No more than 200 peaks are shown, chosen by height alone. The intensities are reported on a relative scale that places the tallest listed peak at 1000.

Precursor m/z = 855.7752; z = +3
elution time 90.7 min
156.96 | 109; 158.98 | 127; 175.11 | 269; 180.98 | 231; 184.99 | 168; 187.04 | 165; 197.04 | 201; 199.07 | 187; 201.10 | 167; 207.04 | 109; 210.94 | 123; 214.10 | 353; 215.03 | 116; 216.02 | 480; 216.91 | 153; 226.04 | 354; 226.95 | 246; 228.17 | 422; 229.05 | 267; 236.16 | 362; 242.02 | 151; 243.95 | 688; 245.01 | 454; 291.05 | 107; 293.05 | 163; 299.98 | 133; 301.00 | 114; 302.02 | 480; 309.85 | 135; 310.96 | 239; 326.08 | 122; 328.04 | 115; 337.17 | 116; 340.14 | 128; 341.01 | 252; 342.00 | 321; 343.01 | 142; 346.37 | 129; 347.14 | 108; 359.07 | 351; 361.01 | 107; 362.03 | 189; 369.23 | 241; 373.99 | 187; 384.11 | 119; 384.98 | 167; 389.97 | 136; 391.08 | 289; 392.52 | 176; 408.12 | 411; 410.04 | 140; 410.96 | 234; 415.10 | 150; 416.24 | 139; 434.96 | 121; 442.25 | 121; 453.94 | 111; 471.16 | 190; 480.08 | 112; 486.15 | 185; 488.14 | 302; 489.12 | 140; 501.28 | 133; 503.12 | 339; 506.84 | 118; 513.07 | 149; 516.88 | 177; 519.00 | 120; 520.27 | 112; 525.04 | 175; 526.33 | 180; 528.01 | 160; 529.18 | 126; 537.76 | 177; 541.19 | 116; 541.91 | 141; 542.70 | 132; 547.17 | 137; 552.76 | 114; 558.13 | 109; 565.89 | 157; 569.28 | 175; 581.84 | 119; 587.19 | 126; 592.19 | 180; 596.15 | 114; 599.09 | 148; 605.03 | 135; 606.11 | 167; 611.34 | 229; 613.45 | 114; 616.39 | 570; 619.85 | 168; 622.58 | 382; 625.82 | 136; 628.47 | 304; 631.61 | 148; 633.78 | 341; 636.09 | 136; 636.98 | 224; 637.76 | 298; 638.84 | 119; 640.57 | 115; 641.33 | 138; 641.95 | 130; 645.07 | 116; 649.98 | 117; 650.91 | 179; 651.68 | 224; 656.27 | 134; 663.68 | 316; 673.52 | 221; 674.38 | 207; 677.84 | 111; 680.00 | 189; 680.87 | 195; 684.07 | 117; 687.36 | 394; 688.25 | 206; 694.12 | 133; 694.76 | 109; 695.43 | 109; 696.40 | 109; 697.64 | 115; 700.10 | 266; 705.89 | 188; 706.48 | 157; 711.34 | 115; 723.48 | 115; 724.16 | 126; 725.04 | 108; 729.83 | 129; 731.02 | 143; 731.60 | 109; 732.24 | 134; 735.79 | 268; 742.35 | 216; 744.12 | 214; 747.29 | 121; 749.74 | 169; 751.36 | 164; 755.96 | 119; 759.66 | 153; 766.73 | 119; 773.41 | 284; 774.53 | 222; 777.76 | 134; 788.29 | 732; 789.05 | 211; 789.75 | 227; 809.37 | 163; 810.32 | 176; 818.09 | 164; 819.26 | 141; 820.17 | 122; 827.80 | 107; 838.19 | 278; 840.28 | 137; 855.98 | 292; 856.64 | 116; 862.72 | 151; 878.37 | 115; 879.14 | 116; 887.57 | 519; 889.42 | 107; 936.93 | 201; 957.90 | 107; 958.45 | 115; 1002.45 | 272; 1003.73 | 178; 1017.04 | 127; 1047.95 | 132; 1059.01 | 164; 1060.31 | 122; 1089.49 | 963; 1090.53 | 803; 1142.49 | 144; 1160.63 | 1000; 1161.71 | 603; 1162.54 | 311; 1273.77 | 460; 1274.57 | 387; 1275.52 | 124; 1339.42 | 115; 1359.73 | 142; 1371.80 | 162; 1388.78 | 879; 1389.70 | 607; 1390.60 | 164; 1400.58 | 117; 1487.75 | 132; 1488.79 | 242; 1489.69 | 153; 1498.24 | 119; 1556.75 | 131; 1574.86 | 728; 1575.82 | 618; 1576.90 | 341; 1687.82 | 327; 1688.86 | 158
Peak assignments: 175.11: y1 | 416.24: y3 | 503.12: y4 | 616.39: y5 | 687.36: y6 | 887.57: y8 | 1089.49: y10 | 1160.63: y11 | 1273.77: y12 | 1388.78: y13 | 1487.75: y14 | 1574.86: y15 | 1687.82: y16 | 243.95: b2 | 359.07: b3 | 488.14: b4 | 878.37: b7 | 889.42: b16^2 | 226.04: b2-H2O | 216.02: a2 | 788.29: y15^2 or y7 | 688.25: y6+i | 1090.53: y10+i | 1389.70: y13+i | 1575.82: y15+i | 1688.86: y16+i
Rank 1: NEDEYVQLSVDLASDVTALSKLR 99%
Molecular formula: C110H181N29O41; Error: +2.6 ppm; Intensity explained: 29%; Bond coverage: 17 of 22; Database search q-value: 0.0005; Stretches of unproven order: N1-E2, Y5-Q7, S14-D15, K21-L22

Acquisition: Sample: Arabidopsis thaliana. Sample conditions: material: inflorescence. The enzyme used for digestion was trypsin. Tandem mass spectra were obtained on Orbitrap Fusion by means of HCD fragmentation. Fragment m/z values are accurate only to about 0.5.